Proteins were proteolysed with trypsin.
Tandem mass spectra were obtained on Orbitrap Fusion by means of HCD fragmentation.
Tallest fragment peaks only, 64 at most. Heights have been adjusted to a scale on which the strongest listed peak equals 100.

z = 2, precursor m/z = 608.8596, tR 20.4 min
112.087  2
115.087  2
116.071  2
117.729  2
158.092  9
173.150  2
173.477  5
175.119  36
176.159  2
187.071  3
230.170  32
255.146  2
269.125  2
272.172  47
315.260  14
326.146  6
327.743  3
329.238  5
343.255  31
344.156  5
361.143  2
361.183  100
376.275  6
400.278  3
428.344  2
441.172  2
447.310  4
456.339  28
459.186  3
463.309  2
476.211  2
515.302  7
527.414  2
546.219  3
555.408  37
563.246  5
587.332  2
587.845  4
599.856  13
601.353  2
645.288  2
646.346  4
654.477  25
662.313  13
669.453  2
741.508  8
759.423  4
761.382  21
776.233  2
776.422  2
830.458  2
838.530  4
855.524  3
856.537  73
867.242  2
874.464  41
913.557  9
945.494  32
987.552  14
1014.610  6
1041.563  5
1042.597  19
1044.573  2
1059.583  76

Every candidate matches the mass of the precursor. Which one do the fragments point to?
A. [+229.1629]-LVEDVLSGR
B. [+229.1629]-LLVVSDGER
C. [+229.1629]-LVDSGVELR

B, peptide [+229.1629]-LLVVSDGER. Match counts for b and y ions: 5 for A, 15 for B and 4 for C.

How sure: 99%
Fragment assignments: 112.087 [immonium R-NH3]; 158.092 [y1-NH3]; 175.119 [y1]; 187.071 [internal GE]; 230.170 [whole tag]; 315.260 [a1]; 343.255 [b1]; 344.156 [y3-NH3]; 361.183 [y3]; 428.344 [a2]; 456.339 [b2]; 459.186 [y4-NH3]; 476.211 [y4]; 527.414 [a3]; 546.219 [y5-NH3]; 555.408 [b3]; 563.246 [y5]; 599.856 [precursor-H2O(2+)]; 645.288 [y6-NH3]; 654.477 [b4]; 662.313 [y6]; 741.508 [b5]; 761.382 [y7]; 838.530 [b6-H2O]; 856.537 [b6]; 874.464 [y8]; 913.557 [b7]; 1014.610 [a8]; 1042.597 [b8]